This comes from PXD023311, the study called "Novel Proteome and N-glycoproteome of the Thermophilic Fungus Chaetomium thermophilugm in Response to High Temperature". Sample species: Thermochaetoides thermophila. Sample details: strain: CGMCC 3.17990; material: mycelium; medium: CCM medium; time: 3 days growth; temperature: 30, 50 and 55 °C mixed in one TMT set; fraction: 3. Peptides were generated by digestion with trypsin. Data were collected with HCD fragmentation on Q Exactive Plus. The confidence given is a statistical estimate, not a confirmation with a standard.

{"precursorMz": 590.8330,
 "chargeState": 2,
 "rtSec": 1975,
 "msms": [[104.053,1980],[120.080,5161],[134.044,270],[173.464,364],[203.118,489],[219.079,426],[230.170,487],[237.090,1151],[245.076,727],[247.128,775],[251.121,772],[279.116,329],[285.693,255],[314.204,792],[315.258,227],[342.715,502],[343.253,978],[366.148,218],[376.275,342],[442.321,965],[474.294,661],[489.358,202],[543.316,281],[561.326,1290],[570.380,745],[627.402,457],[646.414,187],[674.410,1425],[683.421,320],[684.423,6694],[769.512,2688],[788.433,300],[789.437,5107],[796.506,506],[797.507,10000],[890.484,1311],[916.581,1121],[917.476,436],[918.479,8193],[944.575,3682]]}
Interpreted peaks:
mz,ion
104.053,Imm-M
120.080,Imm-F
219.079,y2-H2O
230.170,intact tag
237.090,y2
251.121,int(FM-CO)
279.116,int(FM)
315.258,a1
343.253,b1
366.148,y3-H2O
442.321,b2
570.380,b3
627.402,b4
684.423,b5
769.512,a6
797.507,b6
916.581,a7
944.575,b7
Sequence: (+229.16)-LVQGGLFMS
Reliability: near certain
Other possibilities: none found
Molecular formula: C51[13C]4H90N11[15N]O14S
Calculated monoisotopic mass: 1179.6525 Da
Mass error: -0.9 ppm
Bonds covered: 7 of 8
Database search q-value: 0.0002
Neutral mass: 1179.651 Da
Order taken from the database: M8-S9